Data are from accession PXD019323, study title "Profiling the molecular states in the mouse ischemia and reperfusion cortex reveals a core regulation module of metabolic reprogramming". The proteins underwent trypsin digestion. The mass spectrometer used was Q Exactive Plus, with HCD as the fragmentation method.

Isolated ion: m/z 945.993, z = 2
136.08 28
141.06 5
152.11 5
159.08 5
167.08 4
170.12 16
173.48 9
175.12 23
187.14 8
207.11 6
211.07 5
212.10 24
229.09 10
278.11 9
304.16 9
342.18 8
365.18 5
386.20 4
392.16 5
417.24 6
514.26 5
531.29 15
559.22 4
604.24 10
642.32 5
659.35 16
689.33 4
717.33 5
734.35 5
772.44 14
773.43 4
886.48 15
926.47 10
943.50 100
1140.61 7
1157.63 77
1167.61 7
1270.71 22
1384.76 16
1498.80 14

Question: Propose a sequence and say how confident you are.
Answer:
1) ASAYNNLK[hydroxyisobutyryl]GNLQNLER (prob. 90%)

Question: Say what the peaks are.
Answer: y(8) = 943.50, y(9) = 1157.63, imm(Y) = 136.08, b(3)-H2O = 212.10, y(1) = 175.12, y(10) = 1270.71, y(5) = 659.35, y(11) = 1384.76, y(4) = 531.29, y(7) = 886.48, y(6) = 772.44, y(12) = 1498.80, y(8)-NH3 = 926.47, b(6)-NH3 = 604.24, int. NN = 229.09, int. YN = 278.11, y(2) = 304.16, int. NNL = 342.18, y(9)-NH3 = 1140.61, y(3) = 417.24, b(7)-NH3 = 717.33, b(2)-H2O = 141.06, b(2) = 159.08, int. YNN = 392.16, y(4)-NH3 = 514.26, b(7) = 734.35, y(5)-NH3 = 642.32, int. K[hydroxyisobutyryl]GN = 386.20

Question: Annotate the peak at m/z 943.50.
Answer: The ion y(8) gives the peak at m/z 943.50; it corresponds to the last 8 residues (GNLQNLER), charge 1+.

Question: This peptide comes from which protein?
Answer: V-type proton ATPase subunit C 1 (Atp6v1c1, Q9Z1G3), residues 140 to 155.

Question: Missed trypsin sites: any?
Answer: The peptide contains none.

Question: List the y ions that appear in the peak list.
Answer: y1, y2, y3, y4, y5, y6, y7, y8, y9, y10, y11 and y12.